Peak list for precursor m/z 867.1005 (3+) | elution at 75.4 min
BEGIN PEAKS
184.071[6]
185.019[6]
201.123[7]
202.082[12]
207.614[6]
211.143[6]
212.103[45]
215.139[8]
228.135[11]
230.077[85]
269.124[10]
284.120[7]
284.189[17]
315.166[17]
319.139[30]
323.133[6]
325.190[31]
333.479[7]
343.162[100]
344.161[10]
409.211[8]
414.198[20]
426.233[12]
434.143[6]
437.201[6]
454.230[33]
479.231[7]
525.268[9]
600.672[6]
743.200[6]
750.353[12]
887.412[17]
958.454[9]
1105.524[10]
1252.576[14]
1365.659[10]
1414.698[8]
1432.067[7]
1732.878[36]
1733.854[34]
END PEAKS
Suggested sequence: NDIAPNLEPGNVLFFAHGFNIHY, secure, 99%
Formula: C122H171N31O33 | Error: +5.4 ppm | Intensity explained: 68% | Backbone bonds with an ion: 11 of 22 | From protein: Ketol-acid reductoisomerase (NADP(+)) (ilvC, A0A2Z6AW47) | Position in protein: 91-113 | Organism: Desulfovibrio ferrophilus | Precursor neutral mass: 2598.280 Da | Peptide ends: one end was not made by the enzyme
Assignments: 319.139 is y2; 750.353 is y6; 887.412 is y7; 958.454 is y8; 1105.524 is y9; 1252.576 is y10; 1365.659 is y11; 1732.878 is y15; 230.077 is b2; 343.162 is b3; 414.198 is b4; 202.082 is a2; 315.166 is a3; 212.103 is internal-PN; 228.135 is internal-NL; 269.124 is internal-PGN; 454.230 is internal-PNLE

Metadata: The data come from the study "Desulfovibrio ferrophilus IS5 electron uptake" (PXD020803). Species: Desulfovibrio ferrophilus. Proteolysis was carried out with trypsin. Recorded on Q Exactive HF.